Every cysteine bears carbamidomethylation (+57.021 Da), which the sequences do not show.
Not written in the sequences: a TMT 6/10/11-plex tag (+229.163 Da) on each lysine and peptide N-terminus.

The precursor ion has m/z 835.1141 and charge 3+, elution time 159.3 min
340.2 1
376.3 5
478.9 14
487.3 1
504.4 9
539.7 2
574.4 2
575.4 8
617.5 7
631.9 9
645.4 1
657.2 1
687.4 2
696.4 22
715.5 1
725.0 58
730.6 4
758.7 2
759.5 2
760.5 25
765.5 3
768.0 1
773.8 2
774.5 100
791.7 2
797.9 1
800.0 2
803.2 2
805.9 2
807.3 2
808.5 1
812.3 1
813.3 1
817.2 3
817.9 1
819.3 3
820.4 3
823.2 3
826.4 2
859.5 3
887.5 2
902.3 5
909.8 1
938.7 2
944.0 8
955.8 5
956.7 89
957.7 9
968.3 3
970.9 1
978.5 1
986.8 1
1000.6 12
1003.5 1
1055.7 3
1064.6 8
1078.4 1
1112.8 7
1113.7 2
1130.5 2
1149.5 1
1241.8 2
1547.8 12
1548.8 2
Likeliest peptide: DYHNTSMALEGVPELLQK (prob. 99%)
Mods: only the fixed ones
Chemical formula: C105[13C]8H181N25[15N]2O34S
Monoisotopic mass: 2502.3194 Da
Backbone bonds with an ion: 11 of 17
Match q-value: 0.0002
Organism: Homo sapiens
Neutral mass: 2502.320 Da
Residues the ladder does not order: D1-M7
Interpreted peaks: y1 at 376.3, y6^2 at 478.9, y2 at 504.4, b7^2 at 539.7, b8^2 at 575.4, y3 at 617.5, b9^2 at 631.9, b10^2 at 696.4, b11^2 at 725.0, y4 at 730.6, b12-18^2 at 765.5, b12^2 at 774.5, y5 at 859.5, b14^2 at 887.5, b15^2 at 944.0, y6 at 956.7, y6 iso1 at 957.7, b16^2 at 1000.6, y7 at 1055.7, b17^2 at 1064.6, y8 at 1112.8, y8 iso1 at 1113.7, y9 at 1241.8, b12 at 1547.8, b12 iso1 at 1548.8

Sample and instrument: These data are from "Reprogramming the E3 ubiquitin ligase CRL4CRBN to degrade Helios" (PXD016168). The analysed material came from Homo sapiens. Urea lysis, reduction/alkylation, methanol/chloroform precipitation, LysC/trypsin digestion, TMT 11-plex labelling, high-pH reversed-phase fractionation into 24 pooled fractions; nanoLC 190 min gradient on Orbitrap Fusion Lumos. Sample details: run type: fraction series; strain: Jurkat; material: cells; health: T-cell acute lymphoblastic leukemia cell line; time: 4 hours; tmt channels: vehicle (DMSO) x3, ALV1 1 µM, ALV2 1 µM; fraction: 24. The protein sample was treated with trypsin for digestion. Run on Orbitrap Fusion Lumos, fragmented with CID. Fragments were measured at unit resolution, so match them within 0.5 m/z.